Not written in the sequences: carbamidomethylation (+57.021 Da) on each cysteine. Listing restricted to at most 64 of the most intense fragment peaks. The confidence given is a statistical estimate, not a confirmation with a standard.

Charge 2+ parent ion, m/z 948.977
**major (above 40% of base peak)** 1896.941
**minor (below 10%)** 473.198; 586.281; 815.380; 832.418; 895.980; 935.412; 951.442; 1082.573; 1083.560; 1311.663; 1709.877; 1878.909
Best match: GESQAITQHLADTDALAR
Confidence: 0.60
Observed mass: 1895.939 Da
Peak annotations: 473.20 b5 | 586.28 b6 | 815.38 b8 | 832.42 y8 | 935.41 b9-NH3 | 1082.57 y10 | 1311.66 y12 | 1896.94 precursor

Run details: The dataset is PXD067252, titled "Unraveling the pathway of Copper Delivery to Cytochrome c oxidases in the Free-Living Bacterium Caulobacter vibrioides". Sampled organism(s): Caulobacter vibrioides NA1000. Experimental condition: strain: NA1000; material: whole cells. Proteolysis: trypsin. Mass spectrometer used: timsTOF Pro.